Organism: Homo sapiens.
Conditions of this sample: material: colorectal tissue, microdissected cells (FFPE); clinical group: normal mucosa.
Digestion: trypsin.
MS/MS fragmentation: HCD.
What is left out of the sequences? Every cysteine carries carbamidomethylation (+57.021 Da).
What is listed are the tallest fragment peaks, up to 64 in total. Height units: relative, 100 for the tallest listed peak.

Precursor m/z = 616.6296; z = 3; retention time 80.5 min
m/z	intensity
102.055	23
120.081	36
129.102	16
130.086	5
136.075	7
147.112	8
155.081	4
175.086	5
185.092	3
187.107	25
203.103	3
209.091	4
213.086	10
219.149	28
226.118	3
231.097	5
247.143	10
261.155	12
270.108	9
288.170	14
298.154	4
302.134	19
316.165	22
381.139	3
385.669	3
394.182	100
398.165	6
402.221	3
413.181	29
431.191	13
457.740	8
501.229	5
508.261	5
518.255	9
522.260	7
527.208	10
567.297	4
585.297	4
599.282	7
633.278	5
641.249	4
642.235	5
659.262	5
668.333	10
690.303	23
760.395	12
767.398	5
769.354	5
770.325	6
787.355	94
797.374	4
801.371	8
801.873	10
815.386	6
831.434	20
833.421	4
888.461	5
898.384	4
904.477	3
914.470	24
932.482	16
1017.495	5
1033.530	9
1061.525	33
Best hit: FVLRDEATEPGDQENK
Probability correct: 99%
Modifications: none | Chemical formula: C78H122N22O30 | Matched intensity: 74% | Bond coverage: 10 of 15 | Source protein: Huntingtin (HTT, P42858) | Protein's organism: Homo sapiens | Observed mass: 1846.867 Da | Order not fixed by the main ion series: F1-V2, L3-E6, Q13-E14
Peak identities: 147.112 = y1 | 261.155 = y2 | 518.255 = y4 | 633.278 = y5 | 690.303 = y6 | 787.355 = y7 | 394.182 = y7^2 | 801.371 = y14^2 | 247.143 = b2 | 760.395 = b6 | 831.434 = b7 | 932.482 = b8 | 1061.525 = b9 | 129.102 = y1-H2O | 130.086 = y1-NH3 | 501.229 = y4-NH3 | 770.325 = y7-NH3 | 385.669 = y7-NH3^2 | 898.384 = y8-H2O | 914.470 = b8-H2O | 457.740 = b8-H2O^2 | 522.260 = b9-H2O^2 | 219.149 = a2 | 1033.530 = a9 | 155.081 = internal PG | 203.103 = internal TE-CO | 213.086 = internal TE-H2O | 231.097 = internal TE | 270.108 = internal PGD | 302.134 = internal EAT | 398.165 = internal PGDQ | 527.208 = internal PGDQE | 641.249 = internal PGDQEN | 102.055 = immonium E | 120.081 = immonium F | 801.873 = y14^2 13C